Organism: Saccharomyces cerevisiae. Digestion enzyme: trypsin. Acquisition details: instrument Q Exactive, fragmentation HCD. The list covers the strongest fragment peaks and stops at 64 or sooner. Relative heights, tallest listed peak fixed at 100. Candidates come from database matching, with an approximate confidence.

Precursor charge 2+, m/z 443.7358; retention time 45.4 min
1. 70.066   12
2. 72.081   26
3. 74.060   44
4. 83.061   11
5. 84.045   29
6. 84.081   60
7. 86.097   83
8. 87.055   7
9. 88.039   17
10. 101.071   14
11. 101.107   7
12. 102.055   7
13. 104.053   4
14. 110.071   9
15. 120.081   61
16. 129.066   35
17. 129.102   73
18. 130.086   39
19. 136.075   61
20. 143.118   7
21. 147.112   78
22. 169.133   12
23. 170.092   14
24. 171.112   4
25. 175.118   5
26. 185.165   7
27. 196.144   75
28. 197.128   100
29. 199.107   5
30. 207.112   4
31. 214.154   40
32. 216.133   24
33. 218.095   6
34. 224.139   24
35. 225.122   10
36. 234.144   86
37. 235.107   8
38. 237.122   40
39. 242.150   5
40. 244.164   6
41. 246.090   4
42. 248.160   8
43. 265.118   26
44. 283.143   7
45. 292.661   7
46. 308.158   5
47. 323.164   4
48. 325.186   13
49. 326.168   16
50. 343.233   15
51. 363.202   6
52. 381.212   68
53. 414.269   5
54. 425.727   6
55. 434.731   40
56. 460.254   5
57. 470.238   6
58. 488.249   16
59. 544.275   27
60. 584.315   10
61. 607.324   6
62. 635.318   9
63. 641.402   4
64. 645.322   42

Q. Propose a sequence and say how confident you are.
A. QITYFSK
Match confidence: 0.99

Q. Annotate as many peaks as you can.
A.
- 74.060: imm(T)
- 84.045: imm(Q-NH3)
- 84.081: imm(K-NH3)
- 86.097: imm(L/I)
- 101.071: a(1)
- 101.107: imm(K)
- 120.081: imm(F)
- 129.102: y(1)-H2O
- 130.086: y(1)-NH3
- 136.075: imm(Y)
- 147.112: y(1)
- 207.112: internal FS-CO
- 214.154: a(2)
- 216.133: y(2)-H2O
- 224.139: b(2)-H2O
- 225.122: b(2)-NH3
- 234.144: y(2)
- 235.107: internal FS
- 237.122: internal TY-CO
- 242.150: b(2)
- 265.118: internal TY
- 323.164: y(5)²⁺
- 325.186: b(3)-H2O
- 326.168: b(3)-NH3
- 363.202: y(3)-H2O
- 381.212: y(3)
- 434.731: parent-H2O²⁺
- 488.249: b(4)-H2O
- 544.275: y(4)
- 635.318: b(5)-H2O
- 645.322: y(5)

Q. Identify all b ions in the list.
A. b2.

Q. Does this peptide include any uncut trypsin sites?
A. There are none.

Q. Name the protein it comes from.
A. Low molecular weight phosphotyrosine protein phosphatase (LTP1, P40347), residues 148 to 154.

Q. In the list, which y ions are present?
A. y1, y2, y3, y4 and y5.